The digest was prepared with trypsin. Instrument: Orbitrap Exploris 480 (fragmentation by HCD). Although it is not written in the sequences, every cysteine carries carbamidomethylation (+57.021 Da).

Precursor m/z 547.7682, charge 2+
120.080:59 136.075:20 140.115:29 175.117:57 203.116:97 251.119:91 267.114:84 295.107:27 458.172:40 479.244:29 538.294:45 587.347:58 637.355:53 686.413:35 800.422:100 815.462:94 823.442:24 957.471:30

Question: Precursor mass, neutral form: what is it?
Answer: Mass (neutral) 1093.522 Da, computed as (m/z − 1.00728) × 2.

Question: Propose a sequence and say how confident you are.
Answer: M(ox)FYVSLYR (secure, 98%)

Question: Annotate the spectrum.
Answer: immonium F 120.080 | immonium Y 136.075 | y1+ 175.117 | a2+ 267.114 | b2+ 295.107 | b3+ 458.172 | y4+ 538.294 | y5+ 637.355 | y6+ 800.422

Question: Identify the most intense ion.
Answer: The annotation at m/z 800.422 is y6+, which stands for the last 6 residues (YVSLYR), charge 1+.